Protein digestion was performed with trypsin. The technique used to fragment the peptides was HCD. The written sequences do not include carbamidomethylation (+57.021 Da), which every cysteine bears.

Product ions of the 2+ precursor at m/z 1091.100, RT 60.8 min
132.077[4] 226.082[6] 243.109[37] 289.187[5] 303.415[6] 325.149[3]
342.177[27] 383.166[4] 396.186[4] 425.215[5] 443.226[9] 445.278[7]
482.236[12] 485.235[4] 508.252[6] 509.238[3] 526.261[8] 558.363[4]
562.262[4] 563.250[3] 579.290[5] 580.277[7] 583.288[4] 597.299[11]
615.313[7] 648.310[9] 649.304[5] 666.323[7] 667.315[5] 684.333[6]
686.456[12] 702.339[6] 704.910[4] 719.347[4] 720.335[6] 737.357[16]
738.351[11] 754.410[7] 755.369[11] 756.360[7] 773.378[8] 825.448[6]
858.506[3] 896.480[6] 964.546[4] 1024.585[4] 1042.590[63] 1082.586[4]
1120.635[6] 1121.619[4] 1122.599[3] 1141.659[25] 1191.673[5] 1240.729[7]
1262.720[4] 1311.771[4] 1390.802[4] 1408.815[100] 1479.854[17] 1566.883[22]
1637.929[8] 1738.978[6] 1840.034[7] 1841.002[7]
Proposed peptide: NQVTTASAPAVVPSGDKIGVAAK (99%)
Mods: none
Formula: C94H161N27O32
Explained intensity: 72%
Backbone bonds with an ion: 16 of 22
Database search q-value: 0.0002
Measured neutral mass: 2180.185 Da
Labelled peaks:
y3 289.187
y5 445.278
y6 558.363
y7 686.456
y9 858.506
y11 1042.590
y12 1141.659
y13 1240.729
y14 1311.771
y15 1408.815
y15++ 704.910
y16 1479.854
y17 1566.883
y18 1637.929
y19 1738.978
y20 1840.034
b2 243.109
b3 342.177
b4 443.226
b6 615.313
b7 702.339
b8 773.378
y11-H2O 1024.585
y15-H2O 1390.802
b2-NH3 226.082
b3-NH3 325.149
b4-H2O 425.215
b5-H2O 526.261
b6-H2O 597.299
b7-H2O 684.333
b8-H2O 755.369
b8-NH3 756.360
p-NH3++ 1082.586
int(PSGDK) 485.235